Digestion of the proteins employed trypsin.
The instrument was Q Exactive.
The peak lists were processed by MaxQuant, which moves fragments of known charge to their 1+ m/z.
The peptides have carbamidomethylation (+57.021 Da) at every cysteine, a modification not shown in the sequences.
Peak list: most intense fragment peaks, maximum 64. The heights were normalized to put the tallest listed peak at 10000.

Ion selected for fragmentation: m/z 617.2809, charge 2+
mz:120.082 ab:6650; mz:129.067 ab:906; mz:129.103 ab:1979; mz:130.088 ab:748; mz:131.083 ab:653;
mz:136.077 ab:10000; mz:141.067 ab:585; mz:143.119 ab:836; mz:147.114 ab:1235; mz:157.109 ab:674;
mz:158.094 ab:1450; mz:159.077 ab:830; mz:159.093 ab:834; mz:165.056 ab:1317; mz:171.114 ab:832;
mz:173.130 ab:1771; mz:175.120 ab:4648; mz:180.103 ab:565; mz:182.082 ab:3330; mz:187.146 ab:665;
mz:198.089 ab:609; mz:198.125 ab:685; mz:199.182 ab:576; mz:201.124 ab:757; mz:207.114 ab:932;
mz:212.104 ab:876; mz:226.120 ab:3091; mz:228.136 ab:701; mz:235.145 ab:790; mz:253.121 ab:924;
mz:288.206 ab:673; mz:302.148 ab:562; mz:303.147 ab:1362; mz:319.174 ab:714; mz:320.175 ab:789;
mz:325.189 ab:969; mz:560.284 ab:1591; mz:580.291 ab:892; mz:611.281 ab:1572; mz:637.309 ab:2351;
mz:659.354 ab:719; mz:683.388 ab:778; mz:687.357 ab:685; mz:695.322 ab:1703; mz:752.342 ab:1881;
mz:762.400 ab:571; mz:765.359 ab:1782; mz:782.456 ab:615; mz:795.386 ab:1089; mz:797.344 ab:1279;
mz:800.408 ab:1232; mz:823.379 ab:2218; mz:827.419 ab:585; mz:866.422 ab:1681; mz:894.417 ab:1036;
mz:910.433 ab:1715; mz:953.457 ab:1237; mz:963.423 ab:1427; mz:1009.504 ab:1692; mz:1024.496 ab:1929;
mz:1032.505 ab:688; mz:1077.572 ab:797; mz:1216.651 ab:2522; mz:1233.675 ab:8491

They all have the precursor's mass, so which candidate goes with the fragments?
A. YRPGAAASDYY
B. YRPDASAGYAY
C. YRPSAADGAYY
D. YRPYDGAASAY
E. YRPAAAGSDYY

Option: D; peptide: YRPYDGAASAY. The counts of b and y ions that match are 3 for A, 4 for B, 2 for C, 8 for D and 3 for E.

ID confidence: 99%
Ion assignments: 182.082 y_1+ +Y | 253.121 y_2+ +A | 320.175 b_2+ +YR | 580.291 b_4+ +PY | 695.322 b_5+ +D | 752.342 b_6+ +G | 823.379 b_7+ +A | 894.417 b_8+ +A | 303.147 b_2-NH3+ | 795.386 a_7+ | 866.422 a_8+ | 136.077 Y immonium